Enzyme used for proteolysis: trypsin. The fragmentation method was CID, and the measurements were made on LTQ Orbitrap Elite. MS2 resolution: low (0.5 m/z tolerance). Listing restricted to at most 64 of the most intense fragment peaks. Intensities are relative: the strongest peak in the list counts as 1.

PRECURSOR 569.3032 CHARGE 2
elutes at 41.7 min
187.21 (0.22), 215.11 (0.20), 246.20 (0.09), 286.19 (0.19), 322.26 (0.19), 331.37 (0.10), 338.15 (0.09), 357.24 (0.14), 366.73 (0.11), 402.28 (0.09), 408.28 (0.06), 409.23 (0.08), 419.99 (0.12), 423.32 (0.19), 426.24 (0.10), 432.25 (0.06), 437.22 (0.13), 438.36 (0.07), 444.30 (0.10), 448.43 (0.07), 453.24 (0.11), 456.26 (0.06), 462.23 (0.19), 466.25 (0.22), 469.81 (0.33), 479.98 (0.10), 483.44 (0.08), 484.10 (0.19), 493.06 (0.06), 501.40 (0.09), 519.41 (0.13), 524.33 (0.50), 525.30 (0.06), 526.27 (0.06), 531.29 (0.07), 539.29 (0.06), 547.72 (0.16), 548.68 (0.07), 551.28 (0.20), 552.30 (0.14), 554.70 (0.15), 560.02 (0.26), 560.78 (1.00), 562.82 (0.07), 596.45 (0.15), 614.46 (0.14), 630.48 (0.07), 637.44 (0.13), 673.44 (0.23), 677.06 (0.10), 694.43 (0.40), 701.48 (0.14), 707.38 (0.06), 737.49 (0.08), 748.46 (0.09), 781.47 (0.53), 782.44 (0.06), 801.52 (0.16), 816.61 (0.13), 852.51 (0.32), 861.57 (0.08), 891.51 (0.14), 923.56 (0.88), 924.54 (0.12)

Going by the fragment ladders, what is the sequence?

Taking the precursor at m/z 569.3032 with its charge of 2+, we get a neutral mass of 1136.592 Da.

Stepping through the y ions from the C-terminus, beginning from water plus a proton (19.018):
y2 322.26: +303.24 = possibly F + R, or M(+15.99) + R
y3 437.22: +114.96 = D
y4 524.33: +87.11 = S
y5 637.44: +113.11 = L/I
y6 694.43: +56.99 = G
y7 781.47: +87.04 = S
y8 852.51: +71.04 = A
y9 923.56: +71.05 = A
MH+ minus the last y ion: 214.04 = possibly D + V, or L/I + T

b series, read from the N-terminus, beginning at a proton (1.007):
b2 215.11: +214.10 = possibly D + V, or L/I + T
b3 286.19: +71.08 = A
b4 357.24: +71.05 = A
b5 444.30: +87.06 = S
b6 501.40: +57.10 = G
b7 614.46: +113.06 = L/I
b8 701.48: +87.02 = S
b9 816.61: +115.13 = D
From the last b ion up to MH+ less water: 302.98 = possibly F + R, or M(+15.99) + R

So far the sequence reads {214.10}AASGLSD{303.24}, with masses in place of the unread parts. L stands for leucine or isoleucine, which have the same mass.

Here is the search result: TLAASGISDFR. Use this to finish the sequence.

Gap 214.10 -> TL (214.132)
Gap 303.24 -> FR (303.170)
Calculated mass 1136.583 Da; observed 1136.592 Da.

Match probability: 99%
Matched peaks:
187.21,a2
215.11,b2
286.19,b3
322.26,y2
357.24,b4
426.24,b5-H2O
437.22,y3
444.30,b5
501.40,b6
524.33,y4
525.30,y4 M+1
560.78,precursor-H2O++
596.45,b7-H2O
614.46,b7
637.44,y5
673.44,a8
694.43,y6
701.48,b8
781.47,y7
782.44,y7 M+1
816.61,b9
852.51,y8
923.56,y9
924.54,y9 M+1